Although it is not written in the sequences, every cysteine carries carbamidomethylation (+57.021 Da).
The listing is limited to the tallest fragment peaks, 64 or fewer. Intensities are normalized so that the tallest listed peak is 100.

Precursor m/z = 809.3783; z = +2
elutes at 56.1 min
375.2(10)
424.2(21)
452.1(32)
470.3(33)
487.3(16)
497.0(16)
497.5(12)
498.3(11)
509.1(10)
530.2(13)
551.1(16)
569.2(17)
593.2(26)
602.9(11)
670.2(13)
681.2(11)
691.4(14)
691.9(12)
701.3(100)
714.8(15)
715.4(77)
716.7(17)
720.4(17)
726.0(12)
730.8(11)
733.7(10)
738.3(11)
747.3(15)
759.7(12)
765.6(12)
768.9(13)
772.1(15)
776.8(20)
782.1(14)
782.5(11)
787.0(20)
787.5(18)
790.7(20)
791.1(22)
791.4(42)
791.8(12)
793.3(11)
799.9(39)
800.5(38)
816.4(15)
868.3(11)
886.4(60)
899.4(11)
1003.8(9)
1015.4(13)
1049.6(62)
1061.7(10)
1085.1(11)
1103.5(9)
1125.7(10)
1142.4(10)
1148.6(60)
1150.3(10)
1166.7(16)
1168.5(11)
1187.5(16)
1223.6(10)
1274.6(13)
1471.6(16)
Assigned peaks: y13^2 at 701.3, y6 at 715.4, y9 at 1049.6, y8 at 886.4, y10 at 1148.6, p-H2O^2 at 799.9, b5 at 470.3, b5-H2O at 452.1, b6 at 569.2, b14 at 1471.6, y3 at 375.2
Peptide call: ESPGVVYGNPDQPMK [secure]
Modifications: none | Error: -5.2 ppm | Explained intensity: 39% | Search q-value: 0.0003 | Protein match: Polygalacturonase (AB1Y20_019123, A0AB34JU39) | Position in protein: 387-401 | Order taken from the database: E1-S2, P3-V5, G8-N9, P10-Q12, P13-M14

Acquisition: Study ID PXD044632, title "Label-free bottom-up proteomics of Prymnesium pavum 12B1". Taxonomy: Prymnesium parvum. Sample details: strain: 12B1; material: lyophilized cell pellet; extract: tryptic peptides (urea/SDS lysate). The protein sample was treated with trypsin for digestion. Tandem mass spectra were obtained on Orbitrap Fusion by means of CID fragmentation. Fragment masses are of low resolution, good to about 0.5 m/z.